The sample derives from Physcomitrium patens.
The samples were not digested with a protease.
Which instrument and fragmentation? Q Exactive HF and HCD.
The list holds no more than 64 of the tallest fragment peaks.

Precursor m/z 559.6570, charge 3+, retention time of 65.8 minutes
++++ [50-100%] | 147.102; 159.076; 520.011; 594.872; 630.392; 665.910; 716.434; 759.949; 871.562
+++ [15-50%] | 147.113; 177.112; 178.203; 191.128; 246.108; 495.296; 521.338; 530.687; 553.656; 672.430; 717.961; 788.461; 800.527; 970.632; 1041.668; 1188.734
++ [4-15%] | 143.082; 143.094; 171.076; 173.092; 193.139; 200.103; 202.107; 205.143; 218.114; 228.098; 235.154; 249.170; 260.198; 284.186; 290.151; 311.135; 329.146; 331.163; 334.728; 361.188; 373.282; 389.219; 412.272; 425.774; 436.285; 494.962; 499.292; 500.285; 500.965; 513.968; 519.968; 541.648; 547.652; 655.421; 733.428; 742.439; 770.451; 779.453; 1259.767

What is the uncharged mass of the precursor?
Evaluating 3 × (m/z − 1.00728) gives 1675.949 Da.

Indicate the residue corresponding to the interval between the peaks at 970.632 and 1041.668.
The spacing comes out at 71.036. That corresponds to alanine (A), residue mass 71.037.

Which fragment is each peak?
y1 147.113; y2 260.198; y3 373.282; y6 672.430; y7 800.527; y8 871.562; y8(2+) 436.285; y9 970.632; y10 1041.668; y10(2+) 521.338; y11 1188.734; y11(2+) 594.872; y12 1259.767; y12(2+) 630.392; y13(2+) 665.910; y14(2+) 716.434; y15(2+) 759.949; y16(2+) 788.461; b2 159.076; b3 246.108; y16-H2O(2+) 779.453; b3-H2O 228.098; b4-H2O 329.146; a3 218.114; parent-H2O(3+) 553.656; AA internal 143.082; TA internal 173.092; AAF internal 290.151; STAA internal 331.163; AAFA internal 361.188; AFAV internal 389.219

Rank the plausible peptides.
* TGSTAAFAVAKIGELLK, near certain